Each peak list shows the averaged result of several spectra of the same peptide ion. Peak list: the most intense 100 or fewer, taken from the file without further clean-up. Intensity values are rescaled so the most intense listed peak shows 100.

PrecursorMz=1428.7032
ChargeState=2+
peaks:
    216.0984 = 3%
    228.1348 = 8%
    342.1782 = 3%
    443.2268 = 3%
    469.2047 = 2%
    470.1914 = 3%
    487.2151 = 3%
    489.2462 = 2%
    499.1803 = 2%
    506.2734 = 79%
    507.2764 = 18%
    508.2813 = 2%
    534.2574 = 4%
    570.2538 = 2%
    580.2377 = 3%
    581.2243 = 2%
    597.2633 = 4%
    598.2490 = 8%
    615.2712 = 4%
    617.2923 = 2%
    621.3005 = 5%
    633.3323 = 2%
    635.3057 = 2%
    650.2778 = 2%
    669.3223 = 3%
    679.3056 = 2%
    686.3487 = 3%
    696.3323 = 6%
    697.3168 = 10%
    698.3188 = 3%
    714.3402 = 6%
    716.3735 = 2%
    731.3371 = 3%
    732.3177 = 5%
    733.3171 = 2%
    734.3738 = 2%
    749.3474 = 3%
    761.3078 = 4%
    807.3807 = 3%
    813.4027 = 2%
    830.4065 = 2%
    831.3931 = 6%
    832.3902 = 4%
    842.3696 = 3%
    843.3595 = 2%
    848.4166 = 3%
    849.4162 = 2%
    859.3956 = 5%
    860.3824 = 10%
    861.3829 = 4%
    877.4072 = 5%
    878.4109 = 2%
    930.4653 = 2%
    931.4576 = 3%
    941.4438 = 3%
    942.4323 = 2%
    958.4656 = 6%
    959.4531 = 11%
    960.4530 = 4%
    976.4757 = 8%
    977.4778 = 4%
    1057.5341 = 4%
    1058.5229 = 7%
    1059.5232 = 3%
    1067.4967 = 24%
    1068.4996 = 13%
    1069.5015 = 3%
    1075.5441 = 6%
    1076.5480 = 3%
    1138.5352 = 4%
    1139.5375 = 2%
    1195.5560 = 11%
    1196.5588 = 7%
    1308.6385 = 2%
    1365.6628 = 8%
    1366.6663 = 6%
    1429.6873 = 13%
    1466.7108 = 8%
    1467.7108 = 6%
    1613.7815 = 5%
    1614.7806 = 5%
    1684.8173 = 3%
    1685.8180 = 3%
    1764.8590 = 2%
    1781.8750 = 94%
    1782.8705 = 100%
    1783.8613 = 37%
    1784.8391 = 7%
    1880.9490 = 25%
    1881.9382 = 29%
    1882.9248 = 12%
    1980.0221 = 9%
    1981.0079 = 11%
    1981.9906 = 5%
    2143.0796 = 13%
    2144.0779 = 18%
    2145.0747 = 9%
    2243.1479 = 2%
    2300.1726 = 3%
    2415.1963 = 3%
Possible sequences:
  VQNTN[Deamidated]GVYVVPAFTGLGAPYWDPYAR [confident]
Modifications: deamidation on N5
Monoisotopic mass: 2855.3919 Da
Protein's organism: Escherichia coli
Residues the ladder does not order: V1-Q2, N5-G6, P19-Y20, P23-R26
Explained peaks: 216.0984 = int NT, 228.1348 = b2, 342.1782 = b3, 443.2268 = b4, 489.2462 = y4-NH3, 506.2734 = y4, 507.2764 = y4+i, 508.2813 = y4+2i, 597.2633 = b6-H2O, 598.2490 = b6-NH3, 615.2712 = b6, 621.3005 = y5, 686.3487 = a7, 696.3323 = b7-H2O, 697.3168 = b7-NH3, 698.3188 = b7-NH3+i, 714.3402 = b7, 807.3807 = y6, 849.4162 = a8, 859.3956 = b8-H2O, 860.3824 = b8-NH3, 861.3829 = b8-NH3+i, 877.4072 = b8, 878.4109 = b8+i, 958.4656 = b9-H2O, 959.4531 = b9-NH3, 960.4530 = b9-NH3+i, 976.4757 = b9, 977.4778 = b9+i, 1057.5341 = b10-H2O, 1058.5229 = b10-NH3, 1059.5232 = b10-NH3+i, 1067.4967 = y8, 1068.4996 = y8+i, 1069.5015 = y8+2i, 1075.5441 = b10, 1076.5480 = b10+i, 1138.5352 = y9, 1139.5375 = y9+i, 1195.5560 = y10, 1196.5588 = y10+i, 1308.6385 = y11, 1365.6628 = y12, 1366.6663 = y12+i, 1466.7108 = y13, 1467.7108 = y13+i, 1613.7815 = y14, 1614.7806 = y14+i, 1684.8173 = y15, 1685.8180 = y15+i, 1781.8750 = y16, 1782.8705 = y16+i, 1783.8613 = y16+2i, 1784.8391 = y16+3i, 1880.9490 = y17, 1881.9382 = y17+i, 1882.9248 = y17+2i, 1980.0221 = y18, 1981.0079 = y18+i, 1981.9906 = y18+2i, 2143.0796 = y19, 2144.0779 = y19+i, 2145.0747 = y19+2i

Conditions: Source organism: Escherichia coli. Tandem mass spectra were obtained by HCD.